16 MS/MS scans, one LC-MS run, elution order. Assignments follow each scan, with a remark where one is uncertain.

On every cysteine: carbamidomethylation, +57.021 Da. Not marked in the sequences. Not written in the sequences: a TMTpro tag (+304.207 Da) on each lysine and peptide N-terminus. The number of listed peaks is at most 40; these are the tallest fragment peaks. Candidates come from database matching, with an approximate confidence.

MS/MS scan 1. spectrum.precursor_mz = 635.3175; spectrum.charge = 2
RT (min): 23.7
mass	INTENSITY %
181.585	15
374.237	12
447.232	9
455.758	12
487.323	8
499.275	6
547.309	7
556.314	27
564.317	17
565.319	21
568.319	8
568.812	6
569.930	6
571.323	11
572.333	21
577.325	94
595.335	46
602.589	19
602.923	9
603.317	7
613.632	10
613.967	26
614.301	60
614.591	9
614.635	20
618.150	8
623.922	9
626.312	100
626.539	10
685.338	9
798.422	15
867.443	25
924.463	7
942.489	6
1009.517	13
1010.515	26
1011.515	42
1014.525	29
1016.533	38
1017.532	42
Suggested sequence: S[Phospho]LTHANSR
Posterior probability: 99%
Calculated monoisotopic mass: 1268.6199 Da
Mass error: +0.4 ppm
Peaks accounted for: 447.232 y_4 | 685.338 y_6 | 798.422 y_7 | 487.323 b_2-H3PO4 | 455.758 b_6-H3PO4++ | 499.275 b_7-H3PO4++ | 626.312 parent-H2O++

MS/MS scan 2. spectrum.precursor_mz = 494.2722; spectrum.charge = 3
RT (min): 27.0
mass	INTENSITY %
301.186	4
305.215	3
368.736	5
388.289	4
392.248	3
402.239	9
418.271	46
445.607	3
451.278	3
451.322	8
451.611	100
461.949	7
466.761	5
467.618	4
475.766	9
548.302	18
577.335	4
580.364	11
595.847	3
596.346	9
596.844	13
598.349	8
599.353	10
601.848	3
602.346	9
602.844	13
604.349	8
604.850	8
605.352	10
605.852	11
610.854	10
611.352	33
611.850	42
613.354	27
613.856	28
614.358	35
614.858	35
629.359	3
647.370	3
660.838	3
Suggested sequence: SSS[Phospho]VREK
Posterior probability: 55%
Could also be: SS[Phospho]SVREK, probability 40%
Too few site-determining ions to place the modification firmly.
Peaks accounted for for the leading candidate: 451.322 y_1 | 580.364 y_2 | 368.736 y_3++ | 418.271 y_4++ | 392.248 b_1 | 548.302 b_3-H3PO4 | 647.370 b_4-H3PO4 | 402.239 b_5-H3PO4++ | 466.761 b_6-H3PO4++ | 305.215 tag ion

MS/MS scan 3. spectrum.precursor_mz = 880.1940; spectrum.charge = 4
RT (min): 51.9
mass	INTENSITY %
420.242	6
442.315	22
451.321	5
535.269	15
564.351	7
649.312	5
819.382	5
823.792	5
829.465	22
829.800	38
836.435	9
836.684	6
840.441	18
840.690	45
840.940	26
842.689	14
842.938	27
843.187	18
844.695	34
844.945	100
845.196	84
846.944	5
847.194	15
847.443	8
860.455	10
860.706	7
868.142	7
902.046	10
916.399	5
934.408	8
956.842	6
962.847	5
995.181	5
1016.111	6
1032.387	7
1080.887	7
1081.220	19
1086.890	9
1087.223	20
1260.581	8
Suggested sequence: DDNT[Phospho]SDNNNNNINKEEDKK
Posterior probability: 50%
Could also be: DDNTS[Phospho]DNNNNNINKEEDKK, probability 50%
Too few site-determining ions to place the modification firmly.
Peaks accounted for for the leading candidate: 451.321 y_1 | 442.315 y_2++ | 564.351 y_4++ | 902.046 y_7++ | 829.465 y_13+++ | 995.181 y_17+++ | 420.242 b_1 | 535.269 b_2 | 649.312 b_3 | 1032.387 b_6 | 819.382 b_5-H3PO4 | 934.408 b_6-H3PO4 | 829.800 y_13+++ isotope

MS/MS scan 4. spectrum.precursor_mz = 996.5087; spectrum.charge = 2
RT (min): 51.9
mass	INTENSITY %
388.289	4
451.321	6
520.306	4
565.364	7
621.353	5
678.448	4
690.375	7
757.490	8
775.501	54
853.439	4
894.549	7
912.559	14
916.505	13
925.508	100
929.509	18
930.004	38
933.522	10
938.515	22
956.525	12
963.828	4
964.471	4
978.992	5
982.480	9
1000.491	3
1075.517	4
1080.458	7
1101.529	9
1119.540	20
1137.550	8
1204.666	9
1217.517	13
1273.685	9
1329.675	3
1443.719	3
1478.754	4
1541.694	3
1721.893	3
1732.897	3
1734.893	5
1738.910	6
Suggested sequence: TNTS[Phospho]YEHPLNK
Posterior probability: 99%
Calculated monoisotopic mass: 1991.0011 Da
Mass error: +0.9 ppm
Peaks accounted for: 451.321 y_1 | 565.364 y_2 | 678.448 y_3 | 775.501 y_4 | 912.559 y_5 | 1204.666 y_7 | 520.306 b_2 | 621.353 b_3 | 1080.458 b_6 | 1217.517 b_7 | 1541.694 b_10 | 757.490 y_4-H2O | 1273.685 y_8-H3PO4 | 690.375 b_4-H3PO4 | 853.439 b_5-H3PO4 | 982.480 b_6-H3PO4 | 1119.540 b_7-H3PO4 | 1329.675 b_9-H3PO4 | 1443.719 b_10-H3PO4

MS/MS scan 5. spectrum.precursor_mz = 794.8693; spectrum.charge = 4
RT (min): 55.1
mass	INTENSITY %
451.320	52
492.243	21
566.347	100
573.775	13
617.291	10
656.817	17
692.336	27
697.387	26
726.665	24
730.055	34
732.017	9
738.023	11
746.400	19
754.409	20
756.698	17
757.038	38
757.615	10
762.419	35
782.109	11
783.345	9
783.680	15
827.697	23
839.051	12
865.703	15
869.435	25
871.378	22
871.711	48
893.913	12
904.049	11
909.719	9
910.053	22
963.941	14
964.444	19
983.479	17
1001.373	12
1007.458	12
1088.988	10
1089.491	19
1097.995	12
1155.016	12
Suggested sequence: VHNNVHISANS[Phospho]NDGTSYNNGMDK
Posterior probability: 40%
Could also be: VHNNVHIS[Phospho]ANSNDGTSYNNGMDK, probability 35%; VHNNVHISANSNDGTS[Phospho]YNNGMDK, probability 5%; VHNNVHISANSNDGTSY[Phospho]NNGMDK, probability 5%
Too few site-determining ions to place the modification firmly.
Peaks accounted for for the leading candidate: 451.320 y_1 | 566.347 y_2 | 697.387 y_3 | 754.409 y_4 | 893.913 b_13++ | 1097.995 b_17++ | 1155.016 b_18++ | 963.941 b_15-H2O++ | 964.444 b_15-NH3++ | 1007.458 b_16-H2O++ | 1088.988 b_17-H2O++ | 1089.491 b_17-NH3++

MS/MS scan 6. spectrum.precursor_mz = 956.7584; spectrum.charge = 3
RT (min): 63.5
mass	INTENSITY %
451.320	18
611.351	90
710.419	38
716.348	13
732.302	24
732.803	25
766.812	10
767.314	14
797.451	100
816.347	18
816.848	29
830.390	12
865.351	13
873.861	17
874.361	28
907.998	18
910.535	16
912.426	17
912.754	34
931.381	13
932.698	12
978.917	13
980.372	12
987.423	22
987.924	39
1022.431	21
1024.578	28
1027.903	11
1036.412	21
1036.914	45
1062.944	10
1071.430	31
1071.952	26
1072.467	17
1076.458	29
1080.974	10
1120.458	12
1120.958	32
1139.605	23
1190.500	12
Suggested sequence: NCHNMDNGTDS[Phospho]VDNLSVCK
Posterior probability: 90%
Could also be: NCHNMDNGT[Phospho]DSVDNLSVCK, probability 5%
Too few site-determining ions to place the modification firmly.
Calculated monoisotopic mass: 2867.2535 Da
Mass error: -0.0 ppm
Peaks accounted for for the leading candidate: 451.320 y_1 | 611.351 y_2 | 710.419 y_3 | 797.451 y_4 | 910.535 y_5 | 1024.578 y_6 | 1139.605 y_7 | 716.348 b_3 | 830.390 b_4 | 1076.458 b_6 | 1190.500 b_7 | 732.302 b_10++ | 1036.412 b_15++ | 766.812 b_11-H3PO4++ | 816.347 b_12-H3PO4++ | 873.861 b_13-H3PO4++ | 987.423 b_15-H3PO4++ | 1027.903 b_15-NH3++ | 1120.458 b_17-H2O++ | 1120.958 b_17-NH3++ | 732.803 b_10++ isotope | 767.314 b_11-H3PO4++ isotope | 816.848 b_12-H3PO4++ isotope | 874.361 b_13-H3PO4++ isotope | 987.924 b_15-H3PO4++ isotope | 1036.914 b_15++ isotope

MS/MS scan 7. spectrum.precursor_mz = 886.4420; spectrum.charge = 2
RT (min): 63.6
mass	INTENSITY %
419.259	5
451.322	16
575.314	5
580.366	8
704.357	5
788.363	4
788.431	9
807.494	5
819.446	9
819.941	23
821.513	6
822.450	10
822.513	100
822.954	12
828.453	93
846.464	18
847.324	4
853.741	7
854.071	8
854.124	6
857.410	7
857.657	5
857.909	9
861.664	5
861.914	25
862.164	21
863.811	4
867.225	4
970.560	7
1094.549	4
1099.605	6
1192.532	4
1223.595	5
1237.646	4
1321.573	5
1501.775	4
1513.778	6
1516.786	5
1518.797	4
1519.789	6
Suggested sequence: NSS[Phospho]EYNIEK
Posterior probability: 75%
Could also be: NS[Phospho]SEYNIEK, probability 25%
Too few site-determining ions to place the modification firmly.
Peaks accounted for for the leading candidate: 451.322 y_1 | 580.366 y_2 | 807.494 y_4 | 970.560 y_5 | 1099.605 y_6 | 419.259 b_1 | 1192.532 b_7 | 1321.573 b_8 | 575.314 b_3-H3PO4 | 704.357 b_4-H3PO4 | 1094.549 b_7-H3PO4 | 1223.595 b_8-H3PO4

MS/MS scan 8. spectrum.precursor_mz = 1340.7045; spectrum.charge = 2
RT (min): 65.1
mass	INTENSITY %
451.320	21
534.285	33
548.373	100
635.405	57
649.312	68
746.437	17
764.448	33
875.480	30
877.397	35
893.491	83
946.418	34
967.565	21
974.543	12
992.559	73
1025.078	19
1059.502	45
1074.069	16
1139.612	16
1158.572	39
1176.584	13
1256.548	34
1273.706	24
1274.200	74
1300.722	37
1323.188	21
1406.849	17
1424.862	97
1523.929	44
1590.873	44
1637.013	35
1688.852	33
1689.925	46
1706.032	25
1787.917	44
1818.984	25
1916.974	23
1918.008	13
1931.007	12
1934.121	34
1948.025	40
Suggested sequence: NDDNNS[Phospho]IVKVEESPK
Posterior probability: 99%
Calculated monoisotopic mass: 2679.3938 Da
Mass error: +0.2 ppm
Peaks accounted for: 451.320 y_1 | 548.373 y_2 | 635.405 y_3 | 764.448 y_4 | 893.491 y_5 | 992.559 y_6 | 1424.862 y_7 | 1523.929 y_8 | 1637.013 y_9 | 1074.069 y_13++ | 534.285 b_2 | 649.312 b_3 | 877.397 b_5 | 1256.548 b_8 | 1688.852 b_9 | 1787.917 b_10 | 1916.974 b_11 | 746.437 y_4-H2O | 875.480 y_5-H2O | 974.543 y_6-H2O | 1406.849 y_7-H2O | 1706.032 y_10-H3PO4 | 1934.121 y_12-H3PO4 | 967.565 y_12-H3PO4++ | 1025.078 y_13-H3PO4++ | 946.418 b_6-H3PO4 | 1059.502 b_7-H3PO4 | 1158.572 b_8-H3PO4 | 1590.873 b_9-H3PO4 | 1818.984 b_11-H3PO4 | 1948.025 b_12-H3PO4

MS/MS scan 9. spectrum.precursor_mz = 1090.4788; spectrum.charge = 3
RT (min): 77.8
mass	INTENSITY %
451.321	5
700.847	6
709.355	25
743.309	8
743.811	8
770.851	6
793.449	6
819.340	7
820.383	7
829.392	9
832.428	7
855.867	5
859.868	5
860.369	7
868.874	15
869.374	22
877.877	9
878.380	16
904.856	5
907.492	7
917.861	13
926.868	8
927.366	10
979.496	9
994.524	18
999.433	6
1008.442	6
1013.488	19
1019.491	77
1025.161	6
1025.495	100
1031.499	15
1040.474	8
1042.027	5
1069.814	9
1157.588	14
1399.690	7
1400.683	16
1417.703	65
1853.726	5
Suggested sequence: NFHEFS[Phospho]SHDS[Phospho]TVPYYSNNNNK
Posterior probability: 40%
Could also be: NFHEFSS[Phospho]HDS[Phospho]TVPYYSNNNNK, probability 25%; NFHEFS[Phospho]SHDST[Phospho]VPYYSNNNNK, probability 15%; NFHEFSS[Phospho]HDST[Phospho]VPYYSNNNNK, probability 10%
Too few site-determining ions to place the modification firmly.
Peaks accounted for for the leading candidate: 451.321 y_1 | 793.449 y_4 | 907.492 y_5 | 994.524 y_6 | 1157.588 y_7 | 1417.703 y_9 | 709.355 y_9++ | 832.428 b_4 | 979.496 b_5 | 743.309 b_9++ | 926.868 b_12++ | 1399.690 y_9-H2O | 1400.683 y_9-NH3 | 700.847 y_9-NH3++ | 1013.488 y_15-H3PO4++ | 877.877 b_12-H3PO4++ | 917.861 b_12-H2O++ | 743.811 b_9++ isotope | 878.380 b_12-H3PO4++ isotope | 927.366 b_12++ isotope

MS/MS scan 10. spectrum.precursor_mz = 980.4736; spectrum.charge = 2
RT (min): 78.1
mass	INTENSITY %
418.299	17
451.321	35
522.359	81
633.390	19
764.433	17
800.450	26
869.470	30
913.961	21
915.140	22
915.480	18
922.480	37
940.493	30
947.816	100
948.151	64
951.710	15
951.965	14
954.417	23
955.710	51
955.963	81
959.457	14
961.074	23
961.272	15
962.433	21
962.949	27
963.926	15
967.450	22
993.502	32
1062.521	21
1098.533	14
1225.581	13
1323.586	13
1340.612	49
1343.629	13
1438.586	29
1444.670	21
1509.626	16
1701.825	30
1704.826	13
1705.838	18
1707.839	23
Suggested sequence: LTNMNDS[Phospho]YDAK
Posterior probability: 99%
Calculated monoisotopic mass: 1958.9306 Da
Mass error: +1.0 ppm
Peaks accounted for: 451.321 y_1 | 522.359 y_2 | 800.450 y_4 | 967.450 y_5 | 418.299 b_1 | 633.390 b_3 | 764.433 b_4 | 993.502 b_6 | 1438.586 b_9 | 1509.626 b_10 | 869.470 y_5-H3PO4 | 1098.533 y_7-H3PO4 | 1343.629 y_9-H3PO4 | 1444.670 y_10-H3PO4 | 1062.521 b_7-H3PO4 | 1225.581 b_8-H3PO4 | 1340.612 b_9-H3PO4

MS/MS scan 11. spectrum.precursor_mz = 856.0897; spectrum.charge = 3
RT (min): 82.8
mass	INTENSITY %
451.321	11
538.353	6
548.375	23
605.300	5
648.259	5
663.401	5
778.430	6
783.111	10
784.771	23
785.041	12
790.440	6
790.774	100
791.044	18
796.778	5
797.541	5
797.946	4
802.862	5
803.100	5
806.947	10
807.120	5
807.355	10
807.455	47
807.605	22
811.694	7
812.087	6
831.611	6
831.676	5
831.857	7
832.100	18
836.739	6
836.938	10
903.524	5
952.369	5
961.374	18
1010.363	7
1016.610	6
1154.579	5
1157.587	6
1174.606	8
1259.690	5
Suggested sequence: GSNINIINEGS[Phospho]NLT[Phospho]HSK
Posterior probability: 75%
Could also be: GSNINIINEGSNLT[Phospho]HS[Phospho]K, probability 10%; GSNINIINEGS[Phospho]NLTHS[Phospho]K, probability 5%
Too few site-determining ions to place the modification firmly.
Peaks accounted for for the leading candidate: 451.321 y_1 | 538.353 y_2 | 790.440 b_5 | 903.524 b_6 | 1016.610 b_7 | 1259.690 b_9 | 605.300 y_8-H3PO4++

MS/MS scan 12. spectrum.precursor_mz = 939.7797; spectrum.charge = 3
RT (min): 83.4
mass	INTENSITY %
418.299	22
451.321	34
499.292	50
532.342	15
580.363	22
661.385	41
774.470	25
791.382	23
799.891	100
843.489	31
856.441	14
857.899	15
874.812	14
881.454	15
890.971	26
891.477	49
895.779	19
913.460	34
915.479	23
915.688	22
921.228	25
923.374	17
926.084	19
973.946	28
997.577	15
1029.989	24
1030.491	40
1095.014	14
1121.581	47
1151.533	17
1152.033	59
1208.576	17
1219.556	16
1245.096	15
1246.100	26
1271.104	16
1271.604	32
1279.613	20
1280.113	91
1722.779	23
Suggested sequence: LNEIS[Phospho]YDNNEEDEFRNK
Posterior probability: 99%
Calculated monoisotopic mass: 2816.3151 Da
Mass error: +0.8 ppm
Peaks accounted for: 451.321 y_1 | 997.577 y_5 | 499.292 y_5++ | 799.891 y_10++ | 418.299 b_1 | 532.342 b_2 | 661.385 b_3 | 774.470 b_4 | 1219.556 b_7 | 791.382 y_10-NH3++ | 1029.989 y_14-H3PO4++ | 1151.533 y_16-H3PO4++ | 843.489 b_5-H3PO4 | 1121.581 b_7-H3PO4 | 1722.779 b_12-H3PO4 | 1030.491 y_14-H3PO4++ isotope

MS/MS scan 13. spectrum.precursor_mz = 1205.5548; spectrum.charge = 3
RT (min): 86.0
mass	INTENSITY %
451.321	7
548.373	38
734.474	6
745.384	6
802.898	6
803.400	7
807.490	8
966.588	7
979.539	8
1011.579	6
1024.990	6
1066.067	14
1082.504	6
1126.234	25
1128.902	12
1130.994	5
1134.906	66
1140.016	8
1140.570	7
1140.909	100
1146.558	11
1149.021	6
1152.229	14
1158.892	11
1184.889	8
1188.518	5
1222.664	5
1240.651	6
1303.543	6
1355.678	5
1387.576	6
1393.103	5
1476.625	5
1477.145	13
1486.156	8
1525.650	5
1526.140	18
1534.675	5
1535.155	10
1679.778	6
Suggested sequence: NENTS[Phospho]EVNDYS[Phospho]KEDIEGDENLK
Posterior probability: 35%
Could also be: NENT[Phospho]SEVNDYS[Phospho]KEDIEGDENLK, probability 30%; NENTS[Phospho]EVNDY[Phospho]SKEDIEGDENLK, probability 10%; NENT[Phospho]SEVNDY[Phospho]SKEDIEGDENLK, probability 10%
Too few site-determining ions to place the modification firmly.
Peaks accounted for for the leading candidate: 451.321 y_1 | 807.490 y_4 | 979.539 y_6 | 1387.576 b_9 | 1526.140 b_20++ | 745.384 b_4-H2O | 1130.994 b_13-H2O++

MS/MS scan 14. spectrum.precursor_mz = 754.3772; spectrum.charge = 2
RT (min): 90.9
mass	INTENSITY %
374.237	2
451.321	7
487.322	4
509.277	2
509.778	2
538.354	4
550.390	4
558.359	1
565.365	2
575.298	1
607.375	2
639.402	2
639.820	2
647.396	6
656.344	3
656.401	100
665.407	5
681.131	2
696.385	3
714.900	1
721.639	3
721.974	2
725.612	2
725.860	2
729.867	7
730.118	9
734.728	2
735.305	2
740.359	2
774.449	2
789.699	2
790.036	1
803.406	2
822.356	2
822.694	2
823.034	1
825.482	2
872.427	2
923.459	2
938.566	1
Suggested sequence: S[Phospho]IAFS[Phospho]SK
Posterior probability: 99%
Calculated monoisotopic mass: 1506.7382 Da
Mass error: +1.1 ppm
Peaks accounted for: 451.321 y_1 | 538.354 y_2 | 923.459 y_5 | 803.406 b_4 | 607.375 y_3-H3PO4 | 825.482 y_5-H3PO4 | 938.566 y_6-H3PO4 | 487.322 b_2-H3PO4 | 558.359 b_3-H3PO4 | 872.427 b_5-H3PO4

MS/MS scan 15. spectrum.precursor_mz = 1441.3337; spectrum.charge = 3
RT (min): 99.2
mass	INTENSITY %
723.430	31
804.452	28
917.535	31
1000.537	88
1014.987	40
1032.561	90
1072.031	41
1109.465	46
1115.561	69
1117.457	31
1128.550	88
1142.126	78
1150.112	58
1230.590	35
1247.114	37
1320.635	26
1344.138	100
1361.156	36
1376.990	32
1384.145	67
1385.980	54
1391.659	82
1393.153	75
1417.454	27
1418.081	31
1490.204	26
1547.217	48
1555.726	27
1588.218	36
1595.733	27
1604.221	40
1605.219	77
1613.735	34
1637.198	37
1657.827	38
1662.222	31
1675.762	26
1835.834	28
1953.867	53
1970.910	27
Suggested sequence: INGTNIDEMNHIENQLNS[Phospho]SNNQLNDDNYNASK
Posterior probability: 45%
Could also be: INGTNIDEMNHIENQLNSS[Phospho]NNQLNDDNYNASK, probability 45%
Too few site-determining ions to place the modification firmly.
Peaks accounted for for the leading candidate: 723.430 y_4 | 1000.537 y_6 | 1115.561 y_7 | 1230.590 y_8 | 804.452 b_5 | 917.535 b_6 | 1032.561 b_7 | 1604.221 b_25++ | 1637.198 y_25-NH3++ | 1384.145 b_22-H3PO4++

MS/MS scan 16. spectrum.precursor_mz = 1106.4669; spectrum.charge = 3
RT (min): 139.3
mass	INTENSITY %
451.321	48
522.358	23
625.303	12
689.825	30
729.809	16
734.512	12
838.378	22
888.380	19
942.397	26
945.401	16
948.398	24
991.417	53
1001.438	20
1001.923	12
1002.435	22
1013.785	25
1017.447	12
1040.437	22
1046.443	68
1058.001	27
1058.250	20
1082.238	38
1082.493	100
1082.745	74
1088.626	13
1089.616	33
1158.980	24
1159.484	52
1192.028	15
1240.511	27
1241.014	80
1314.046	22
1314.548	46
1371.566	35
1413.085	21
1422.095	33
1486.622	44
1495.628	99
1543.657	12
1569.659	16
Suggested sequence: SRNDEDDLES[Phospho]TQNNENAYFNTFFY
Posterior probability: 55%
Could also be: SRNDEDDLEST[Phospho]QNNENAYFNTFFY, probability 35%
Too few site-determining ions to place the modification firmly.
Peaks accounted for for the leading candidate: 838.378 y_6 | 1001.438 y_7 | 1543.657 y_12 | 625.303 b_8++ | 689.825 b_9++ | 1001.923 b_14++ | 1158.980 b_17++ | 1240.511 b_18++ | 1314.046 b_19++ | 1017.447 b_15-H3PO4++ | 1413.085 b_21-NH3++ | 1486.622 b_22-NH3++ | 1002.435 y_7 isotope | 1159.484 b_17++ isotope | 1314.548 b_19++ isotope

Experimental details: Source organism: Plasmodium falciparum 3D7. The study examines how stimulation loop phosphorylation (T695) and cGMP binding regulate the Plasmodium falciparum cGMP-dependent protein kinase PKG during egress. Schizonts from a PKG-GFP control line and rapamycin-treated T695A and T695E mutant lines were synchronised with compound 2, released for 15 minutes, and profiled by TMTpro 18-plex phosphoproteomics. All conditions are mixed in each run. Conditions of this sample: strain: 3D7; material: schizonts; treatment: compound 2 for 2 h then washout for 15 min; extract: phosphopeptides (SMOAC TiO2 and Fe-NTA), high pH reversed-phase fraction; tmt mix: PKG-GFP control, pkg T695A and pkg T695E lines (rapamycin treated), 3 biological x 2 technical replicates; fraction: 4. Proteolysis was carried out with trypsin. Recorded with CID fragmentation (instrument: Orbitrap Eclipse).